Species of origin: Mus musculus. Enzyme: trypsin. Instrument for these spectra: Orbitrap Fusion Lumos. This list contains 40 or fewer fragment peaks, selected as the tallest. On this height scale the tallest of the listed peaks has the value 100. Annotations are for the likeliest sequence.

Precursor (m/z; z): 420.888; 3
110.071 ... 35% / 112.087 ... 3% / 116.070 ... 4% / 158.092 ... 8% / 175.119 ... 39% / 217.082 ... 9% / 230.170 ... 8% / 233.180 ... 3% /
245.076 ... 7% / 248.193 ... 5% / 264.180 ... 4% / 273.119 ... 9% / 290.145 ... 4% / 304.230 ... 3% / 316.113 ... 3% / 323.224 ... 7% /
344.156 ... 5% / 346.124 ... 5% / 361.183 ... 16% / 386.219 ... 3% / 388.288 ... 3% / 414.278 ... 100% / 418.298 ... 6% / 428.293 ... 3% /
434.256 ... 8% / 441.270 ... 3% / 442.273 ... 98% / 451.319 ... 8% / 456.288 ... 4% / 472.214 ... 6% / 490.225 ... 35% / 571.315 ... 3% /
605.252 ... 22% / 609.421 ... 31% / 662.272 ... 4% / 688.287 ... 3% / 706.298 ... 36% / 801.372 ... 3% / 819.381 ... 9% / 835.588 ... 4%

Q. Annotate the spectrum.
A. 175.119 is y1+ +R | 290.145 is y2+ +D | 361.183 is y3+ +A | 490.225 is y4+ +E | 605.252 is y5+ +D | 706.298 is y6+ +T | 819.381 is y7+ +I | 442.273 is b1+ +(tmtpro)-H | 386.219 is b4++ +ITD | 158.092 is y1-NH3+ | 273.119 is y2-NH3+ | 344.156 is y3-NH3+ | 472.214 is y4-H2O+ | 688.287 is y6-H2O+ | 801.372 is y7-H2O+ | 414.278 is a1+ | 217.082 is int TD | 245.076 is int DE | 316.113 is int DEA | 346.124 is int TDE | 110.071 is immonium H | 112.087 is immonium R-NH3

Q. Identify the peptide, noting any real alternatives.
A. (tmtpro)-HITDEADR
Match confidence: 0.99
Lower-ranked matches: n/a